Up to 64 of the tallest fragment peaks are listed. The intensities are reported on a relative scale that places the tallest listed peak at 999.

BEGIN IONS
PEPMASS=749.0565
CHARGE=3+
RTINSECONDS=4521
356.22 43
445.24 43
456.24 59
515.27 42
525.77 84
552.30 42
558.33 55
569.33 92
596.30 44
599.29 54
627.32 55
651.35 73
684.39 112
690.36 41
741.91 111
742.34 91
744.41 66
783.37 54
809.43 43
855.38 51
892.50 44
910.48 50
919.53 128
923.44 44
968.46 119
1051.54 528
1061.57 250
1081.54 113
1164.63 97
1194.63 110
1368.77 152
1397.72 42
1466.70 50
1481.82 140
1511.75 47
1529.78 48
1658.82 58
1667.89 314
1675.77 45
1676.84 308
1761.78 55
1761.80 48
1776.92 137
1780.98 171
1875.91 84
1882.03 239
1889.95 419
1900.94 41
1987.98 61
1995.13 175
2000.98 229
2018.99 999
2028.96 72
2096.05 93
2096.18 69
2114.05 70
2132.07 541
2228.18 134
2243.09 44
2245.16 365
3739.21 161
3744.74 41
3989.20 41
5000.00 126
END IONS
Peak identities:
y5 627.32
y6 +D 742.34
y9 +PLV 1051.54
y10 +L 1164.63
y11²⁺ +H 651.35
y13 +NN 1529.78
y14 +F 1676.84
y16 +NV 1889.95
y17 +E 2018.99
y18 +L 2132.07
b3 +ILE 356.22
b5 +NV 569.33
b9 1081.54
b10 +L 1194.63
y12-H2O 1397.72
y13-H2O 1511.75
y14-H2O 1658.82
y17-H2O 2000.98
y18-H2O 2114.05
b5-NH3 552.30
parent 2245.16
Match: ILENVFNNHLPLVDLDHDK
Match probability: 0.99
Next best: none
Theoretical neutral mass: 2244.1539 Da | Explained intensity: 52% | Cleavages seen: 10 of 18 | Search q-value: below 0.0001 | Protein: Saposin B-type domain-containing protein (EDS130_LOCUS8665, A0A815RC14) | Position in protein: 163-181

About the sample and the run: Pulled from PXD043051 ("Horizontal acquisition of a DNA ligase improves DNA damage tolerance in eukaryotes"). Taxon: Adineta vaga. The protease used was trypsin. The instrument was timsTOF Pro.